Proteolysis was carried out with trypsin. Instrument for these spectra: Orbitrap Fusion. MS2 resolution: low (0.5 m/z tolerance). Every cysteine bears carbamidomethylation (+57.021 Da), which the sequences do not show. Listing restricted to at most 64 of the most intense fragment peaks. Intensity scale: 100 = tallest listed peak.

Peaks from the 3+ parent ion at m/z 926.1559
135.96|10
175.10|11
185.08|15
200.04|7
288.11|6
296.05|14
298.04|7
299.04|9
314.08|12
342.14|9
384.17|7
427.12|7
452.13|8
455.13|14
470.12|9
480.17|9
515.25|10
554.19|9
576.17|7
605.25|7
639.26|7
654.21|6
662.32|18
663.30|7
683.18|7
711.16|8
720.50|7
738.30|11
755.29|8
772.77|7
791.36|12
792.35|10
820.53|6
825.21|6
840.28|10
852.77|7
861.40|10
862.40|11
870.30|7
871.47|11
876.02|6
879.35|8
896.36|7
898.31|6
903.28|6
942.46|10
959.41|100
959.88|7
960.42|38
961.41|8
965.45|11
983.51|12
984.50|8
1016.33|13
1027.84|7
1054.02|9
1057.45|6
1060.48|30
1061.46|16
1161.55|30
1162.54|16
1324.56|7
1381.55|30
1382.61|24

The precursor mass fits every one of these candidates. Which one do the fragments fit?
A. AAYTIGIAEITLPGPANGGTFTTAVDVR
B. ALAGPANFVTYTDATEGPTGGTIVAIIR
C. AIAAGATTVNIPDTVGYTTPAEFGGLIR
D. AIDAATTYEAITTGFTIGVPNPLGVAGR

C, namely AIAAGATTVNIPDTVGYTTPAEFGGLIR. Matched ions (b and y): 2 for A, 4 for B, 17 for C and 2 for D.

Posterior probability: 0.99
Labelled peaks: [(135.96, "Y immonium"), (175.10, "y(1)"), (185.08, "b(2)"), (288.11, "y(2)"), (384.17, "b(5)"), (455.13, "b(6)"), (480.17, "y(9)^2+"), (515.25, "y(5)"), (639.26, "b(8)-18"), (662.32, "y(6)"), (663.30, "y(6) 13C"), (738.30, "b(9)-18"), (791.36, "y(7)"), (862.40, "y(8)"), (870.30, "b(10)"), (942.46, "y(9)-17"), (959.41, "y(9)"), (965.45, "b(11)-18"), (983.51, "b(11)"), (1060.48, "y(10)"), (1061.46, "y(10) 13C"), (1161.55, "y(11)"), (1162.54, "y(11) 13C"), (1324.56, "y(12)"), (1381.55, "y(13)"), (1382.61, "y(13) 13C")]